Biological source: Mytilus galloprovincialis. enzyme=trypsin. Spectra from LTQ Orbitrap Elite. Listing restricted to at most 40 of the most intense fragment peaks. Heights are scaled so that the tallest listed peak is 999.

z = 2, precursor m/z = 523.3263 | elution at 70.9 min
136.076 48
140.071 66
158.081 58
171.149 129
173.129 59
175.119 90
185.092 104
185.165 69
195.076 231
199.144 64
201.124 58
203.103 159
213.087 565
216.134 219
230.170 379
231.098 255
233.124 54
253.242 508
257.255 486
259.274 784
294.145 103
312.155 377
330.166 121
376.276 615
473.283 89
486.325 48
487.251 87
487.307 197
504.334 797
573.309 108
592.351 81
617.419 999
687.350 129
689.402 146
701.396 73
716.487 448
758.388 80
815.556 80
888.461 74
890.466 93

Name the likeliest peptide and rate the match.
ETVVLQK[TMT6plex] [very strong]

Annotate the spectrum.
171.149 -> internal VV-CO; 173.129 -> internal TV-CO; 199.144 -> internal VV; 201.124 -> internal TV; 203.103 -> a2; 213.087 -> b2-H2O; 230.170 -> intact tag; 231.098 -> b2; 312.155 -> b3-H2O; 330.166 -> b3; 376.276 -> y1; 486.325 -> y2-H2O; 487.307 -> y2-NH3; 504.334 -> y2; 617.419 -> y3; 716.487 -> y4; 815.556 -> y5

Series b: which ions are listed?
b2 and b3.